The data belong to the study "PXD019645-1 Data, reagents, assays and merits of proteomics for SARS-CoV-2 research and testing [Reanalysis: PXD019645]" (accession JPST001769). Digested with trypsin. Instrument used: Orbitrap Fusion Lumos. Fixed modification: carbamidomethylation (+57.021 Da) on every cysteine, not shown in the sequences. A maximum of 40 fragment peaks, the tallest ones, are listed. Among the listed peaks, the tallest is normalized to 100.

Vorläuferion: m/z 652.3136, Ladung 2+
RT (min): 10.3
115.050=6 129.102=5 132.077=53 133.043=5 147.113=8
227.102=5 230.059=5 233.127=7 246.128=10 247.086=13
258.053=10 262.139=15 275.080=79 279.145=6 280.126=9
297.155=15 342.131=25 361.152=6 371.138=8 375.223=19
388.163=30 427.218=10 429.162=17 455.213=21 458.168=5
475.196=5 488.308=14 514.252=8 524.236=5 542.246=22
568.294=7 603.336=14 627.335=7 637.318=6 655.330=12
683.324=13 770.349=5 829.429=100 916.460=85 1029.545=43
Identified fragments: 147.113: y1 +K; 262.139: y2 +D; 375.223: y3 +I; 488.308: y4 +I; 603.336: y5 +D; 829.429: y7 +PE; 916.460: y8 +S; 1029.545: y9 +L; 275.080: b2 +NC; 388.163: b3 +L; 475.196: b4 +S; 129.102: y1-H2O; 258.053: b2-NH3; 371.138: b3-NH3; 458.168: b4-NH3; 247.086: a2; 227.102: internal PE; 342.131: internal PED; 361.152: internal CLS; 427.218: internal LSPE; 429.162: internal SPED; 455.213: internal PEDI; 568.294: internal PEDII; 683.324: internal PEDIID; 133.043: imm C(cam)
Top candidate: NCLSPEDIIDK (0.99)
Calculated mass: 1302.6126 Da; Precursor mass error: +0.1 ppm; Explained intensity: 76%; Cleavages seen: 8 of 10; Residues the ladder does not order: N1-C2, P5-E6